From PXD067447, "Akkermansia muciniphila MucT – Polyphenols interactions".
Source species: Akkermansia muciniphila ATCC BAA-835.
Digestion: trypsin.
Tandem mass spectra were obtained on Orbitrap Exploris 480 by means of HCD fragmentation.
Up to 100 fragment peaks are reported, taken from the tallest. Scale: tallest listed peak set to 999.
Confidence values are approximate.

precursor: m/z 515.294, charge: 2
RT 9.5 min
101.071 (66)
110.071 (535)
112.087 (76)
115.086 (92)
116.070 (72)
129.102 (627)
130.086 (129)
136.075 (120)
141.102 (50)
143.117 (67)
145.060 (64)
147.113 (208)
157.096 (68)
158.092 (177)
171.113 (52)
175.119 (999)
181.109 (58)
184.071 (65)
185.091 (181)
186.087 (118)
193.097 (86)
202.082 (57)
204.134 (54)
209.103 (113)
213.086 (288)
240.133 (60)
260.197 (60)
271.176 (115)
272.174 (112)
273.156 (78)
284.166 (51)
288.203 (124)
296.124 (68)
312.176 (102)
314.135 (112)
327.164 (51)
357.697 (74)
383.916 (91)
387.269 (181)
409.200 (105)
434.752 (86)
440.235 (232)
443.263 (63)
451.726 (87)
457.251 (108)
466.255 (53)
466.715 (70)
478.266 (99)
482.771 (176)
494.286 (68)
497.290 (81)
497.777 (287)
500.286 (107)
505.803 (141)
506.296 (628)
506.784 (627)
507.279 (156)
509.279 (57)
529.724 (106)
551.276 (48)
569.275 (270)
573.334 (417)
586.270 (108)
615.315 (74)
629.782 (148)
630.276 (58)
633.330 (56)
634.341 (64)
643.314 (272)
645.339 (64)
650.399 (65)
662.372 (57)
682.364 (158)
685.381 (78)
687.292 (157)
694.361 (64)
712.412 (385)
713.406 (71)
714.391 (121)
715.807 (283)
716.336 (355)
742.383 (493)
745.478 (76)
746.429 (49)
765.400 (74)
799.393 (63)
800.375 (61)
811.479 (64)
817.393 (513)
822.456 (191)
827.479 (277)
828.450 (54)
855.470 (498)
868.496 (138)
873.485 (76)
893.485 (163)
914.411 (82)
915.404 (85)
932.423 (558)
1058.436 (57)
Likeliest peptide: GSGVRGEVIR, 0.99
PTMs: none
Calculated monoisotopic mass: 1028.5727 Da
Intensity explained: 33%
Bonds covered: 6 of 9
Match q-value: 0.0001
Protein: Nicotinate-nucleotide--dimethylbenzimidazole phosphoribosyltransferase (cobT, B2UM55)
Protein positions: 198-207
Taxon: Akkermansia muciniphila
Residues the ladder does not order: G1-S2, V4-R5, G6-E7
Peak labels: imm R-NH3 = 112.087, b2 = 145.060, y1-NH3 = 158.092, y1 = 175.119, b3-H2O = 184.071, b3 = 202.082, y2-NH3 = 271.176, y2 = 288.203, y3 = 387.269, y8-NH3^2+ = 434.752, y8^2+ = 443.263, b5 = 457.251, y9-NH3^2+ = 478.266, parent-NH3^2+ = 506.784, y5 = 573.334, b7 = 643.314, y6-NH3 = 712.412, a8 = 714.391, b8 = 742.383, y7-NH3 = 811.479, b9 = 855.470, y8-NH3 = 868.496